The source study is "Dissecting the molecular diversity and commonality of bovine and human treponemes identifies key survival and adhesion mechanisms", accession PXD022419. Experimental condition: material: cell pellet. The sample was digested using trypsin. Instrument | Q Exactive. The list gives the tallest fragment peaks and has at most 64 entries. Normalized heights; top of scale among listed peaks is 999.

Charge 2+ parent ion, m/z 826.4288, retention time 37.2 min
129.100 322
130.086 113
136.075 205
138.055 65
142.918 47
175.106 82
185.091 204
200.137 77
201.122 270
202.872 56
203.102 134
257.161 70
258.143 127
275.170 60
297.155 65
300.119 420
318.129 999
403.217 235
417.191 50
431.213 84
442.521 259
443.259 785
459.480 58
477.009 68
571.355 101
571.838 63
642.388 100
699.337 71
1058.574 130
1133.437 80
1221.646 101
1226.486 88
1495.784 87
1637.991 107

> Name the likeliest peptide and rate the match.
TTDIYSDTLAKPAQK (secure, 99%)

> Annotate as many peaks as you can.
{"b3+": 318.129, "y4+": 443.259, "b3-H2O+": 300.119, "y1-H2O+": 129.100, "a4+": 403.217, "imm Y": 136.075, "b2-H2O+": 185.091, "b2+": 203.102, "y10+": 1058.574, "y2-NH3+": 258.143, "y1-NH3+": 130.086, "y11+": 1221.646, "y5+": 571.355, "y6+": 642.388, "b4+": 431.213, "a2+": 175.106, "int(AK)": 200.137, "y2-H2O+": 257.161, "int(PAQ)": 297.155, "y2+": 275.170}

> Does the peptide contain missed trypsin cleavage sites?
There are none.

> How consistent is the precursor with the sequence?
Computed m/z 826.4305, giving -2.1 ppm error.